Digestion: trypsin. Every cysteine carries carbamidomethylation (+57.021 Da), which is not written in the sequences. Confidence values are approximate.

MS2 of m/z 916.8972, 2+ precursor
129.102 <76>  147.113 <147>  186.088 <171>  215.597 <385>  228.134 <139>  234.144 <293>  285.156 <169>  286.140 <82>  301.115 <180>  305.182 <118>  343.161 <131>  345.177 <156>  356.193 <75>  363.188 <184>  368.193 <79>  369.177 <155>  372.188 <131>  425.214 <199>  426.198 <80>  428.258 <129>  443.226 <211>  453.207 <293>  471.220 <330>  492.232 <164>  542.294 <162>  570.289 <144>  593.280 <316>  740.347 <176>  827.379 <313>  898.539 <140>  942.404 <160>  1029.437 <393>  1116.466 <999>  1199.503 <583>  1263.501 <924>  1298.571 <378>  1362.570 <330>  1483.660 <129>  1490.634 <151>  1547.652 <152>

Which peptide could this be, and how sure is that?
DGLGGAVM[+15.9949]SSDSFTEESK
Confidence: firm

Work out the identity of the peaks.
147.113,y1+
234.144,y2+
363.188,y3+
492.232,y4+
593.280,y5+
740.347,y6+
827.379,y7+
942.404,y8+
1029.437,y9+
1116.466,y10+
1263.501,y11+
1362.570,y12+
1490.634,y14+
1547.652,y15+
286.140,b3+
343.161,b4+
471.220,b6+
570.289,b7+
129.102,y1-H2O+
345.177,y3-H2O+
1199.503,y11-CH4SO+
1298.571,y12-CH4SO+
1483.660,y15-CH4SO+
453.207,b6-H2O+
443.226,a6+
542.294,a7+
186.088,internal-GGA
228.134,internal-GLG
285.156,internal-GLGG

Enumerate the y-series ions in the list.
y1, y2, y3, y4, y5, y6, y7, y8, y9, y10, y11, y12, y14 and y15.

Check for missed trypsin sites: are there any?
None.